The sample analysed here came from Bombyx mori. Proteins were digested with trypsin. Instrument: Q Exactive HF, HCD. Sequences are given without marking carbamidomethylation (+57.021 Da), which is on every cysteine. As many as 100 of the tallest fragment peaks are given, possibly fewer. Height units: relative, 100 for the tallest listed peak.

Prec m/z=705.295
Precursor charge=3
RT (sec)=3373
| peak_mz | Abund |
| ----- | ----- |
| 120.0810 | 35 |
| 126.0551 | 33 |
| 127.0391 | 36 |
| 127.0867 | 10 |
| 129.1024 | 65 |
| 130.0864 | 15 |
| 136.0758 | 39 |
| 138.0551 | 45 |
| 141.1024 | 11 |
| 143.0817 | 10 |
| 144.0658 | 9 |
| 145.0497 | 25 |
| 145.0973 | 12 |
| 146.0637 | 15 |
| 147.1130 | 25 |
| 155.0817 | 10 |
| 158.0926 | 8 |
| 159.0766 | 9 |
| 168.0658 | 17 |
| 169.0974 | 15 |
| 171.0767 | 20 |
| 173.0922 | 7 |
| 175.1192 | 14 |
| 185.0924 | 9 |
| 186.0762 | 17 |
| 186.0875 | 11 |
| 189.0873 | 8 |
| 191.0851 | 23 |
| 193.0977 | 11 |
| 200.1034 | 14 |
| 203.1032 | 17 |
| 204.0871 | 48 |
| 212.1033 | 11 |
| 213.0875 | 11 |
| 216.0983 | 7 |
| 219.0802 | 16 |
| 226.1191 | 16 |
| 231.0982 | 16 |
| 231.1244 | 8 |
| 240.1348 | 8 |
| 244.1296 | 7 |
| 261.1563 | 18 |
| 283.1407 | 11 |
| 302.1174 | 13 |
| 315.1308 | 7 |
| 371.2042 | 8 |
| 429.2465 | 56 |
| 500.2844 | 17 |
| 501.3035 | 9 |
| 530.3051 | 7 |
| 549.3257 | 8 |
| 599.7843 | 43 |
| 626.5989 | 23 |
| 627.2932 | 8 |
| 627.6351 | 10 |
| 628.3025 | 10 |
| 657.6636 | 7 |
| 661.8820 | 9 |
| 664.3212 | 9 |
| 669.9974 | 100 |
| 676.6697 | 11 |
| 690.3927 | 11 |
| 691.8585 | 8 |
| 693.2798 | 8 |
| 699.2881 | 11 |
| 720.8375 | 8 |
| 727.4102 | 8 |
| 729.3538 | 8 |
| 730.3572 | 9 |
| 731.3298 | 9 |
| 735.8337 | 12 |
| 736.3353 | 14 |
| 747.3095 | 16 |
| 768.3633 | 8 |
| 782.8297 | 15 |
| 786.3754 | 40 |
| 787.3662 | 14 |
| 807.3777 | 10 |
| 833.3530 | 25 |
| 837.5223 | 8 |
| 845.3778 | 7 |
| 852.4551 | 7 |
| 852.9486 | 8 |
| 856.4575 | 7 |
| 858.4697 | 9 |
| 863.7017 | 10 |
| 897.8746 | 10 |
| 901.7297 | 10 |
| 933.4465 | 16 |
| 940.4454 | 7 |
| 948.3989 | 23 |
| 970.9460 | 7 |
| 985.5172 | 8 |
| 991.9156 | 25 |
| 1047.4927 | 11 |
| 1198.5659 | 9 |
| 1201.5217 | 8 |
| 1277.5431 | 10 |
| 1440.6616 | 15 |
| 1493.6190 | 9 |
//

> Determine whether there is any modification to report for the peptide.
No modifications to list.

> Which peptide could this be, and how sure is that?
MSTETASEDDNFGTEQSHK
Estimated confidence: confident

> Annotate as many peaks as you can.
129.1024 = y1-H2O, 786.3754 = y7, 120.0810 = imm. F, 833.3530 = y15++, 991.9156 = y18++, 147.1130 = y1, 948.3989 = y17++, 191.0851 = a2, 219.0802 = b2, 747.3095 = y13++, 933.4465 = y8, 130.0864 = y1-NH3, 782.8297 = y14++, 302.1174 = b3-H2O, 699.2881 = precursor-H2O+++, 1047.4927 = y9, 628.3025 = y5, 1277.5431 = y11, 897.8746 = y16++, 1493.6190 = y13, 729.3538 = y6, 768.3633 = y7-H2O, 371.2042 = y3